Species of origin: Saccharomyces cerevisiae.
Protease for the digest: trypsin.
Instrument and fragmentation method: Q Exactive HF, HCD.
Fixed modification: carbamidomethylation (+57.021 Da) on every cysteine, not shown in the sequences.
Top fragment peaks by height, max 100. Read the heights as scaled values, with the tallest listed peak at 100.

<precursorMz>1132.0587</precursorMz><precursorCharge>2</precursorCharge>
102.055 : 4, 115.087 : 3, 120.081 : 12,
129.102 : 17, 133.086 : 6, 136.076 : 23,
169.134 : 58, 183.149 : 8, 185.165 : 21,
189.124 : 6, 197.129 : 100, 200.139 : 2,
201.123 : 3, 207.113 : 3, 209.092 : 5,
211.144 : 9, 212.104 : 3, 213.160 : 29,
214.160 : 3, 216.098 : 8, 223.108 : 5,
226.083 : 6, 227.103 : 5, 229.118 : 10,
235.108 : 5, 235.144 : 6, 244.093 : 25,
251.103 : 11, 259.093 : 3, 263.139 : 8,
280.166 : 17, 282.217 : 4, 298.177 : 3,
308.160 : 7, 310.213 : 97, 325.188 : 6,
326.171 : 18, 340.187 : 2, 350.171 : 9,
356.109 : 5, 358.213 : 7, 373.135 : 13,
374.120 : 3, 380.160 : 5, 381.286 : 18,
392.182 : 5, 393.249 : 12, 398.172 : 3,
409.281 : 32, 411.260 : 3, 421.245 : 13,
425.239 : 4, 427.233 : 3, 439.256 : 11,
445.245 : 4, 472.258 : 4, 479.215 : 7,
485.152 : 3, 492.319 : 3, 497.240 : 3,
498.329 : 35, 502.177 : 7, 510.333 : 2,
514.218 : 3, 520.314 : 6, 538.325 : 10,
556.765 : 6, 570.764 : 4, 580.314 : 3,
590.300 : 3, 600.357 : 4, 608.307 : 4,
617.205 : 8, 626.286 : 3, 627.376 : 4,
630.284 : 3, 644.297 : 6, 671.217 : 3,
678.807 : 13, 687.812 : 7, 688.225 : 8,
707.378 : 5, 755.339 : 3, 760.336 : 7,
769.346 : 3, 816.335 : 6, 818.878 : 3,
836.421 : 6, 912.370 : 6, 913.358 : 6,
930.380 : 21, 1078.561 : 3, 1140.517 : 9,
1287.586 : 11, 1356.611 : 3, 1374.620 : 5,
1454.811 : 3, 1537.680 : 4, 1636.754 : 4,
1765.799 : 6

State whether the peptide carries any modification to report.
Negative.

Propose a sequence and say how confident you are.
NEEEDAKNPLFSYVEPVLVA - very strong, 99%

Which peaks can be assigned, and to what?
189.124: y2 +VA, 498.329: y5 +PVL, 627.376: y6 +E, 244.093: b2 +NE, 373.135: b3 +E, 502.177: b4 +E, 617.205: b5 +D, 816.335: b7 +AK, 930.380: b8 +N, 1140.517: b10 +PL, 570.764: b10^2, 1287.586: b11 +F, 644.297: b11^2, 1374.620: b12 +S, 687.812: b12^2, 1537.680: b13 +Y, 769.346: b13^2, 1636.754: b14 +V, 818.878: b14^2, 1765.799: b15 +E, 226.083: b2-18, 356.109: b3-17, 485.152: b4-17, 671.217: b6-17, 912.370: b8-18, 913.358: b8-17, 1356.611: b12-18, 678.807: b12-18^2, 760.336: b13-18^2, 216.098: a2, 308.160: internal VEP-18, 310.213: internal PVL, 325.188: internal NPL, 326.171: internal VEP, 350.171: internal SYV, 358.213: internal PLF, 374.120: internal EED, 380.160: internal FSY-18, 392.182: internal YVE, 398.172: internal FSY, 409.281: internal PVLV, 425.239: internal VEPV, 439.256: internal EPVL, 445.245: internal PLFS, 472.258: internal NPLF, 479.215: internal SYVE, 497.240: internal FSYV, 608.307: internal PLFSY, 707.378: internal PLFSYV, 102.055: imm E, 120.081: imm F, 136.076: imm Y

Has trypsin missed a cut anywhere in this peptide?
1: after K7.

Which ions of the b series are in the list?
b2, b3, b4, b5, b7, b8, b10, b11, b12, b13, b14 and b15.

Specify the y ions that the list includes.
y2, y5 and y6.